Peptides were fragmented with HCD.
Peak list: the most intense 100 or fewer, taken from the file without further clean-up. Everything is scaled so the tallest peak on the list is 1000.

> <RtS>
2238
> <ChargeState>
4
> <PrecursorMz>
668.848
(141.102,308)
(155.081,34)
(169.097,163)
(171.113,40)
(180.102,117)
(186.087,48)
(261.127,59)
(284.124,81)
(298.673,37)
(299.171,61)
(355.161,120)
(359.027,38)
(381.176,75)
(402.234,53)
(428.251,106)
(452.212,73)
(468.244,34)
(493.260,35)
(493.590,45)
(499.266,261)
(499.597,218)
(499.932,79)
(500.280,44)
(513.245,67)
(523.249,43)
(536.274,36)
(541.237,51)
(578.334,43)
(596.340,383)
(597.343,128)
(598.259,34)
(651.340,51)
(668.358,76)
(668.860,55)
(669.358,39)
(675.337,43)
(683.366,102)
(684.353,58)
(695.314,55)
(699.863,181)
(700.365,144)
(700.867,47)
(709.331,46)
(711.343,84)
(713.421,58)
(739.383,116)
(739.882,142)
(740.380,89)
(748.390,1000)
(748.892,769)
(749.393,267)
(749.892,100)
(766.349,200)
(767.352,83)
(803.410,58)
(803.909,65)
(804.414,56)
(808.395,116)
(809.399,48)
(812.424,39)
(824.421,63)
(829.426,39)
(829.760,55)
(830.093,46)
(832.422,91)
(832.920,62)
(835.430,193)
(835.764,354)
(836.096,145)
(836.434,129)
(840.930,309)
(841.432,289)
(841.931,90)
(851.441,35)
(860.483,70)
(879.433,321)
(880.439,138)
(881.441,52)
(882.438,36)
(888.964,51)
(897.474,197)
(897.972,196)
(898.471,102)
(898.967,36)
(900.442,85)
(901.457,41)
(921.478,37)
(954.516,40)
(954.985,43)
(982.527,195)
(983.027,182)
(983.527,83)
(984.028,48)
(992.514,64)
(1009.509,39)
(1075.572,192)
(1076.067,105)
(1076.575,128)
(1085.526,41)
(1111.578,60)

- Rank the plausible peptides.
  APPGEAWGILGQPPNRPNHSPPPSAK
Reliability: 99%

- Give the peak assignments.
    402.234 y(4)
  596.340 y(6)
  298.673 y(6)++
  683.366 y(7)
  651.340 y(12)++
  699.863 y(13)++
  748.390 y(14)++
  499.266 y(14)+++
  812.424 y(15)++
  840.930 y(16)++
  897.474 y(17)++
  982.527 y(19)++
  1075.572 y(20)++
  835.430 y(24)+++
  169.097 b(2)
  452.212 b(5)
  523.249 b(6)
  709.331 b(7)
  766.349 b(8)
  879.433 b(9)
  992.514 b(10)
  578.334 y(6)-H2O
  803.410 y(8)-NH3
  739.383 y(14)-H2O++
  739.882 y(14)-NH3++
  803.909 y(15)-NH3++
  832.422 y(16)-NH3++
  888.964 y(17)-NH3++
  141.102 a(2)
  851.441 a(9)
  155.081 int PG
  171.113 int GI
  186.087 int GQ
  284.124 int PGE
  299.171 int LGQ
  355.161 int PGEA
  381.176 int PPGE
  541.237 int PGEAW
  598.259 int PGEAWG
  499.597 y(14)+++ isotope
  499.932 y(14)+++ 2nd isotope
  597.343 y(6) isotope
  700.365 y(13)++ isotope
  700.867 y(13)++ 2nd isotope
  740.380 y(14)-NH3++ isotope
  748.892 y(14)++ isotope
  749.393 y(14)++ 2nd isotope
  749.892 y(14)++ 3rd isotope
  767.352 b(8) isotope
  804.414 y(15)-NH3++ isotope
  832.920 y(16)-NH3++ isotope
  835.764 y(24)+++ isotope
  836.096 y(24)+++ 2nd isotope
  836.434 y(24)+++ 3rd isotope
  841.432 y(16)++ isotope
  841.931 y(16)++ 2nd isotope
  880.439 b(9) isotope
  881.441 b(9) 2nd isotope
  882.438 b(9) 3rd isotope
  897.972 y(17)++ isotope
  898.471 y(17)++ 2nd isotope
  898.967 y(17)++ 3rd isotope
  983.027 y(19)++ isotope
  983.527 y(19)++ 2nd isotope
  984.028 y(19)++ 3rd isotope
  1076.067 y(20)++ isotope
  1076.575 y(20)++ 2nd isotope

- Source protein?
  Neurexophilin-3 (NXPH3, O95157), residues 70 to 95.

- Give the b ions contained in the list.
  b2, b5, b6, b7, b8, b9 and b10.

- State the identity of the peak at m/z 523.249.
  m/z 523.249 is due to b(6), that is, the first 6 residues (APPGEA), charge 1+.